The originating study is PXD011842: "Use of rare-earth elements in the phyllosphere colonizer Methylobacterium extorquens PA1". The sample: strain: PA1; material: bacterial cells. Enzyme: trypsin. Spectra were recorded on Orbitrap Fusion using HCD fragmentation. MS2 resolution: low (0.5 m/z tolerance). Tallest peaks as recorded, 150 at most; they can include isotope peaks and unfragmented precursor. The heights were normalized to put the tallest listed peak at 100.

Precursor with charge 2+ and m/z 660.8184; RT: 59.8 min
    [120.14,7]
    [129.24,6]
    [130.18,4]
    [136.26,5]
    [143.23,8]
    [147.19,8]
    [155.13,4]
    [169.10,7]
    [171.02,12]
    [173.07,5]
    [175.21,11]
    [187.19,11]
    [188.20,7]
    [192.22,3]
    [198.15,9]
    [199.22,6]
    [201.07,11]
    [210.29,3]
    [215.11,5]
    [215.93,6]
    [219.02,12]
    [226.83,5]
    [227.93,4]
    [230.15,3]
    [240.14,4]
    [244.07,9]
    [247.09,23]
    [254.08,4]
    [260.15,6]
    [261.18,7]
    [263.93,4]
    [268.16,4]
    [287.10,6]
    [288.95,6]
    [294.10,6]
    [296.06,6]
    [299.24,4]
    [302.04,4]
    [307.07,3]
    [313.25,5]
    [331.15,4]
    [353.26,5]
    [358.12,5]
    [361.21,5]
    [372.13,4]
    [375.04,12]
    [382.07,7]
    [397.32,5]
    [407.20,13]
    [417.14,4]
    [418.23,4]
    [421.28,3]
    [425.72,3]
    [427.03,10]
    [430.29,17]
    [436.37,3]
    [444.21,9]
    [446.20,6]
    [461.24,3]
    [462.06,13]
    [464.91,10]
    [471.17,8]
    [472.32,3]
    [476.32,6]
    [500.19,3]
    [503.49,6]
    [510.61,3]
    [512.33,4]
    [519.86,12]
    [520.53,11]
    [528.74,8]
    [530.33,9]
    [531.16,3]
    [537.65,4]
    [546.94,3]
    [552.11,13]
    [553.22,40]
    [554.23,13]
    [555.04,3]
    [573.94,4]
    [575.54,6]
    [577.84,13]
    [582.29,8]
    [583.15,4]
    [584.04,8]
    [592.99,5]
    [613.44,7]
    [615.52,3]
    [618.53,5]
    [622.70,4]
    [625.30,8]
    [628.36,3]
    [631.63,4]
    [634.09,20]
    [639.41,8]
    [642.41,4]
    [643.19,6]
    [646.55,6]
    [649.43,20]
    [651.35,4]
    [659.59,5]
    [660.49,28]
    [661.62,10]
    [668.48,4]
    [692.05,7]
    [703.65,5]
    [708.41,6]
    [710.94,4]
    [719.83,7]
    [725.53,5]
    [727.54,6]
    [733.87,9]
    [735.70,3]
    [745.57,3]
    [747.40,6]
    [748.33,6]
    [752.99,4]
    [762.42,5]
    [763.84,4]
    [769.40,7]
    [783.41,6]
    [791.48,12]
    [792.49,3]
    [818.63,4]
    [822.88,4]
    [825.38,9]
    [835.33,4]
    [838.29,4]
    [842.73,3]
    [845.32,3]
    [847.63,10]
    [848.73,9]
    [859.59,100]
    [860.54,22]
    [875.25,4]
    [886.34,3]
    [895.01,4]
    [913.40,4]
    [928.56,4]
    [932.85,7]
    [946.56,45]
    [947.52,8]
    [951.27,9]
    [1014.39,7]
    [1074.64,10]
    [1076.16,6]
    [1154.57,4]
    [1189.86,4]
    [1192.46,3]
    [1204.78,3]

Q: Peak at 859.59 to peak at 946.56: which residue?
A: The residue mass of serine (S) is 87.03, which matches the gap of 86.97.

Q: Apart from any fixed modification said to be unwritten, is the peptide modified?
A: Nope.

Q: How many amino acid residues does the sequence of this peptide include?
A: Residues: 11.

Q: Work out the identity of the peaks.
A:
y1: 175.21
a2: 219.02
b2: 247.09
b3-NH3: 358.12
b3: 375.04
y3: 407.20
y7²⁺: 430.29
b4-H2O: 444.21
b4: 462.06
y4: 520.53
y5: 649.43
y6: 762.42
b7-H2O: 783.41
y7: 859.59
y7 isotope: 860.54
y8-H2O: 928.56
y8: 946.56
y8 isotope: 947.52
y9: 1074.64

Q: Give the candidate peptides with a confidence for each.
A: MDQSPIELTMR (confidence 99%)

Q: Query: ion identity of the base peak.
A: At m/z 859.59 the ion is y7, which denotes the last 7 residues (PIELTMR), charge 1+.